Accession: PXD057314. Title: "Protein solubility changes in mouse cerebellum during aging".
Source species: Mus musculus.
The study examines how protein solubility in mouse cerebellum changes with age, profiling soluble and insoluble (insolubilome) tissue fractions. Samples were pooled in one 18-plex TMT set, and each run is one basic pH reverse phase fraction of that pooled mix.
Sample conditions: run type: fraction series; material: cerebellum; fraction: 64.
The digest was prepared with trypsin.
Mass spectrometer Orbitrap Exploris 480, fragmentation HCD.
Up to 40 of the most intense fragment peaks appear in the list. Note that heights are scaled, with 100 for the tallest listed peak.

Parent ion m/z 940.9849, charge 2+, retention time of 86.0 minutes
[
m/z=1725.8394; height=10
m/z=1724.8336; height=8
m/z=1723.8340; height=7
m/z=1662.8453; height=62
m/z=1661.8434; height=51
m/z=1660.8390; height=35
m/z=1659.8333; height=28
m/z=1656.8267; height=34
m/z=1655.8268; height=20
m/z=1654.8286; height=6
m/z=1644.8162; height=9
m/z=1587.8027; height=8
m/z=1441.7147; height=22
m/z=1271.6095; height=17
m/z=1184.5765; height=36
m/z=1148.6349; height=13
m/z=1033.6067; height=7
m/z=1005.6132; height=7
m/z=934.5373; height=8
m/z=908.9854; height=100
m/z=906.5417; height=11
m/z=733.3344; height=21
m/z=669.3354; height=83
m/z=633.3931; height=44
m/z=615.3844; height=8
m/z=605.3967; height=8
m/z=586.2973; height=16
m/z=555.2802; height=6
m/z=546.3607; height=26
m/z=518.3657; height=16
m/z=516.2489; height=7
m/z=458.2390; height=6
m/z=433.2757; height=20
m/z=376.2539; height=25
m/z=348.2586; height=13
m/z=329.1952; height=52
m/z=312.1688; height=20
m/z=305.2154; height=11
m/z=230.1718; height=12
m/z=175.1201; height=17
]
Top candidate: [TMTpro]-AGLSPGFVDM[Oxidation]GAEPGR, 0.99
Formula: C75[13C]7H130N20[15N]2O26S
Precursor error: +6.9 ppm
Matched intensity: 68%
Bond coverage: 11 of 15
Neutral mass: 1879.955 Da
Residues whose order the peaks leave open: P5-F7, G11-A12, P14-G15
Ion assignments: y1 175.1201, cleaved tag 305.2154, y3-NH3 312.1688, y3 329.1952, a1 348.2586, b1 376.2539, b2 433.2757, y4 458.2390, PGFVD internal 516.2489, a3 518.3657, b3 546.3607, y6 586.2973, a4 605.3967, b4-H2O 615.3844, b4 633.3931, y7-CH4SO 669.3354, y7 733.3344, a7 906.5417, precursor-CH4SO(2+) 908.9854, b7 934.5373, a8 1005.6132, b8 1033.6067, b9 1148.6349, y12-CH4SO 1184.5765, y13-CH4SO 1271.6095, y15-CH4SO 1441.7147